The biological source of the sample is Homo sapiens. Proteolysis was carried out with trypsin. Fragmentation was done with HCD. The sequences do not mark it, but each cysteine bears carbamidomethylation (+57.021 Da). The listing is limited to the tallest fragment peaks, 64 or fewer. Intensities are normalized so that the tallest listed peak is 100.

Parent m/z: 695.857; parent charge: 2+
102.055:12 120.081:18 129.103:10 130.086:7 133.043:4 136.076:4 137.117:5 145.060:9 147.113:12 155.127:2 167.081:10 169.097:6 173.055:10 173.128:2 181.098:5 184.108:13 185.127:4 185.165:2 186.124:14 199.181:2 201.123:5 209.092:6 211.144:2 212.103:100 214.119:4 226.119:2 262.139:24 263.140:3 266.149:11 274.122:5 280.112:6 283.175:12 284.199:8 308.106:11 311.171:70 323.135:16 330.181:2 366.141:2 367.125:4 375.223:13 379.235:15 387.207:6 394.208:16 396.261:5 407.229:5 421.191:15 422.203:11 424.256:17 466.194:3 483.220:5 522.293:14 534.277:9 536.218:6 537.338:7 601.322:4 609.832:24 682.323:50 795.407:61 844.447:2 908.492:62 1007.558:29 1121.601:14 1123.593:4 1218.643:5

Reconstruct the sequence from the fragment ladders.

The uncharged mass of the precursor at m/z 695.857 (2+) is 1389.699 Da.

In the y series, reading runs from the C-terminus and begins at water plus a proton (19.018):
y1 147.113: +128.095 = K
y2 262.139: +115.026 = D
y3 375.223: +113.084 = L/I
y4 522.293: +147.070 = F
y5 682.323: +160.030 = C(+57.02)
y6 795.407: +113.084 = L/I
y7 908.492: +113.085 = L/I
y8 1007.558: +99.066 = V
y9 1121.601: +114.043 = N
Whole peptide (MH+) minus the last y ion: 269.11 = a gap (residues unknown)

Series: b; read from: N-terminus; start: a proton (1.007):
b? 173.055: +172.048 = a gap that could be D + G
b? 483.220: +310.165 = a gap (residues unknown)

The complement of y 1121.601 lies 97.06 from b 173.055: P

Combined: [gap 172.048]PNVLLCFLDK. These steps give only the mass of each gap. L stands for leucine or isoleucine, which have the same mass.

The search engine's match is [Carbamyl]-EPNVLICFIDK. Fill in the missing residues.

172.048 = [Carbamyl]-E (calculated 172.048)
The peptide's calculated mass is 1389.696 Da.

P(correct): 0.99
Ions assigned: internal-PN 212.103, internal-PNV 311.171, y7 908.492, y6 795.407, y5 682.323, y8 1007.558, y10^2 609.832, y2 262.139, immonium F 120.081, internal-PNVL 424.256, internal-ICF 421.191, y9 1121.601, internal-NV-28 186.124, y4 522.293, y3 375.223, internal-PN-28 184.108, y1 147.113, immonium E 102.055, internal-CF 308.106, b1 173.055, y1-18 129.103, a1 145.060, internal-LICF 534.277, y1-17 130.086, internal-PNVLI 537.338, internal-CFID 536.218, internal-CF-28 280.112, internal-LIC 387.207, internal-IC 274.122, b4 483.220, b3-17 367.125, y10-17^2 601.322, internal-NV 214.119, immonium C(cam) 133.043, b4-17 466.194, b3-18 366.141